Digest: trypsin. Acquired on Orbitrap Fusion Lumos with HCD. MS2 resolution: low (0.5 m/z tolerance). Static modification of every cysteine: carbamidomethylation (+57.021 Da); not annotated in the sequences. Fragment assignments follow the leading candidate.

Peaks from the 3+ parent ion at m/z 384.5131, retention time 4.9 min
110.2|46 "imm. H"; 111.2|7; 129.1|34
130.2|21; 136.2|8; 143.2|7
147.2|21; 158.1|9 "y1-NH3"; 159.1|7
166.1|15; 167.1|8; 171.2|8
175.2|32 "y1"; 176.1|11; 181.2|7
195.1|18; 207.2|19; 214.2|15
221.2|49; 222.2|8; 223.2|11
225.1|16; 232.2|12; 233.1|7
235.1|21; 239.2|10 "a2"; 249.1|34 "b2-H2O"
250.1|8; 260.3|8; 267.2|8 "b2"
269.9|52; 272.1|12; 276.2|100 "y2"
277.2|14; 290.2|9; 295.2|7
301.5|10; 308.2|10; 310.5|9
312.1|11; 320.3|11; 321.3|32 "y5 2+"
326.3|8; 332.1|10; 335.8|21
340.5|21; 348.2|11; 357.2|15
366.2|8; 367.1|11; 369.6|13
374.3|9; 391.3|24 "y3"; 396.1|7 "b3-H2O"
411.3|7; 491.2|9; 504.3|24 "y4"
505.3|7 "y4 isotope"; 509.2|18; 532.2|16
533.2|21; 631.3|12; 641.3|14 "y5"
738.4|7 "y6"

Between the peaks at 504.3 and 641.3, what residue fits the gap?
Gap 137.0: histidine (H), residue mass 137.1.

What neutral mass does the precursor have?
A neutral mass of 1150.517 Da follows from (m/z − 1.00728) × 3.

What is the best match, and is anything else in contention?
EHM[+15.9949]PHIDTR
P(correct): 0.99

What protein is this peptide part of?
Trk system potassium uptake protein TrkA (trkA, P0AGJ0), residues 176 to 184.

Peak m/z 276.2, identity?
The peak at m/z 276.2 is assigned to y2, which represents the last 2 residues (TR), charge 1+.